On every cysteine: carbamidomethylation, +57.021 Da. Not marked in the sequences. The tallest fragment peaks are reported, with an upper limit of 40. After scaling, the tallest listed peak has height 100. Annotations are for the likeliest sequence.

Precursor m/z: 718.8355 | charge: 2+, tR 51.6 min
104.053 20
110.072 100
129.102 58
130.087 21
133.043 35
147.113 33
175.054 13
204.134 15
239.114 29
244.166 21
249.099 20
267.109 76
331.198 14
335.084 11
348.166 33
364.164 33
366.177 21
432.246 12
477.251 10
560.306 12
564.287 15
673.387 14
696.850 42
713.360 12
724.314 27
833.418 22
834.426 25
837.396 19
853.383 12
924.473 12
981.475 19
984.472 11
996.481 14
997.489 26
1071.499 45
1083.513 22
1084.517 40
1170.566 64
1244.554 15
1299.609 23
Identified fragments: 147.11: y1 +K, 204.13: y2 +G, 364.16: y3 +C, 477.25: y4 +L, 564.29: y5 +S, 724.31: y6 +C, 837.40: y7 +I, 984.47: y8 +F, 1071.50: y9 +S, 1170.57: y10 +V, 1299.61: y11 +E, 267.11: b2 +HE, 366.18: b3 +V, 713.36: b6 +SFI, 129.10: y1-18, 130.09: y1-17, 249.10: b2-18, 348.17: b3-18, 239.11: a2, 110.07: Imm-H, 133.04: Imm-C(cam)
Best match: HEVSFICSLCGK
Chance of being right: 99%
Other candidates: n/a
Formula: C61H97N17O19S2
Calculated mass: 1435.6588 Da
Explained intensity: 66%
Cleavages seen: 11 of 11
Organism: Homo sapiens
Measured neutral mass: 1435.656 Da
Residues the ladder does not order: none

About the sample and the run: Sample: Homo sapiens. Enzymatic digestion was performed using trypsin. Fragmentation mode: HCD.